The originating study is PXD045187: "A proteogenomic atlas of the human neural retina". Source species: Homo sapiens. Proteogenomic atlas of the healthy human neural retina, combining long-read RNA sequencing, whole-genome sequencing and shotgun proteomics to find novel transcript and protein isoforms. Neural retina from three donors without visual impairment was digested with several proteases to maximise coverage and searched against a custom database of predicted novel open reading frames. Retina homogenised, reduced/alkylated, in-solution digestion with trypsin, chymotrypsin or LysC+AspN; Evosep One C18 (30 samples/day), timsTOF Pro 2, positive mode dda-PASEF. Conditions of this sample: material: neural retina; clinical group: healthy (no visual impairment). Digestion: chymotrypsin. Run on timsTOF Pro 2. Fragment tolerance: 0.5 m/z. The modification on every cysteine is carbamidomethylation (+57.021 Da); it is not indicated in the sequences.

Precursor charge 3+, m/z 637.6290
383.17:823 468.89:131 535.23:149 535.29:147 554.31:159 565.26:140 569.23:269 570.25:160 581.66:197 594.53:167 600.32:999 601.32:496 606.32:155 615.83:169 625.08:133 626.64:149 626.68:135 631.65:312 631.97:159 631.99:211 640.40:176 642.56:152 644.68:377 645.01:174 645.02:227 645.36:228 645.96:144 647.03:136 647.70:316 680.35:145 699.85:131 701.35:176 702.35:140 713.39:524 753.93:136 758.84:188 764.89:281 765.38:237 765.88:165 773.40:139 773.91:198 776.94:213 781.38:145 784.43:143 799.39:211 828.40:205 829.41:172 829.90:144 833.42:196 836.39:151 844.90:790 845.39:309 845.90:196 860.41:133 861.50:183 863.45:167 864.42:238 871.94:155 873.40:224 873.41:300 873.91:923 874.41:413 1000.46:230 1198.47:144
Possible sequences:
1) KDDQLLDDGKTLGECGF (confidence 99%)
Modified residues: only the fixed ones | Molecular formula: C80H127N21O31S | Calculated monoisotopic mass: 1909.8728 Da | Precursor mass error: -4.0 ppm | Explained intensity: 39% | Protein match: Elongin-B (ELOB, Q15370) | Protein positions: 46-62 | Order taken from the database: K1-D3, Q4-L5, D8-G9, T11-L12, G13-E14
Assignments:
383.17	y3
569.23	y5
1198.47	y11
776.94	y14²⁺
600.32	b5
713.39	b6
828.40	b7
1000.46	b9
565.26	b10²⁺
764.89	b14²⁺
844.90	b15²⁺
873.41	b16²⁺
606.32	b11-H2O²⁺
864.42	b16-H2O²⁺
631.65	parent-H2O³⁺
601.32	b5 iso1